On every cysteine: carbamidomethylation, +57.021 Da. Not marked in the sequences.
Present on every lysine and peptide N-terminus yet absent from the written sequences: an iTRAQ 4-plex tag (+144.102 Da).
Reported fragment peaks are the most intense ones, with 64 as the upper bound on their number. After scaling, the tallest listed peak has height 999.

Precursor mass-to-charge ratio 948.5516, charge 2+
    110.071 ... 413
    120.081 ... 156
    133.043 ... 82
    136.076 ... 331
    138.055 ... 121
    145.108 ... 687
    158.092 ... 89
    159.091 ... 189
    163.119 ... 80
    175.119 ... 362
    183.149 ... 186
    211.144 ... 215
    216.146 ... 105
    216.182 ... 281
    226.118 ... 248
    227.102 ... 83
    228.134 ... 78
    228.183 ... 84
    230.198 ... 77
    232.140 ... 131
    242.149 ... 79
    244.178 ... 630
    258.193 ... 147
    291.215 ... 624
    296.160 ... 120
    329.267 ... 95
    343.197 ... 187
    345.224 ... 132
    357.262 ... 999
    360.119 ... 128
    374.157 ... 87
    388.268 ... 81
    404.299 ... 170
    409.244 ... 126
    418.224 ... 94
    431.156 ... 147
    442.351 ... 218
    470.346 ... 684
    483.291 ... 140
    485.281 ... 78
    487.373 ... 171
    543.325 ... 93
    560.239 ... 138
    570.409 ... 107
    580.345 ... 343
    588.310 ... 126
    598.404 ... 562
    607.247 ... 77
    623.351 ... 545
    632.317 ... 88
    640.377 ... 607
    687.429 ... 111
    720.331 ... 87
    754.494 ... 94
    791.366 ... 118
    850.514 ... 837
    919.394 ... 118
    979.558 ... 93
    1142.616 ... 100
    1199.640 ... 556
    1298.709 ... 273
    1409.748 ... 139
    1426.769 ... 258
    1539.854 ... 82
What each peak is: 175.119 y1+ +R | 232.140 y2+ +G | 345.224 y3+ +I | 543.325 y5+ +PT | 640.377 y6+ +P | 850.514 y8+ +PL | 979.558 y9+ +E | 1142.616 y10+ +Y | 1199.640 y11+ +G | 1298.709 y12+ +V | 1426.769 y13+ +Q | 1539.854 y14+ +I | 244.178 b1+ +V | 357.262 b2+ +L | 470.346 b3+ +I | 598.404 b4+ +Q | 754.494 b6+ +VG | 158.092 y1-NH3+ | 623.351 y6-NH3+ | 1409.748 y13-NH3+ | 216.182 a1+ | 329.267 a2+ | 442.351 a3+ | 570.409 a4+ | 183.149 int PL-CO | 211.144 int PL | 227.102 int EP | 228.134 int QV | 242.149 int IQ | 296.160 int PPT | 409.244 int LPPT | 136.076 Y immonium | 145.108 cleaved tag
Putative peptide: VLIQVGYEPLPPTIGR (prob. 99%)
Modified residues: only the fixed ones
Elemental formula: C86[13C]3H146N21[15N]O23
Calculated monoisotopic mass: 1895.1002 Da
Mass error: -6.1 ppm
Matched intensity: 67%
Backbone bonds with an ion: 13 of 15
Taxon: Mus musculus

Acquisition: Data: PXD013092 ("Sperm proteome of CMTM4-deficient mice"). This sample is of Mus musculus origin. The sample: material: sperm; itraq mix: Cmtm4 knockout and wild type. enzyme=trypsin. Acquired on Q Exactive.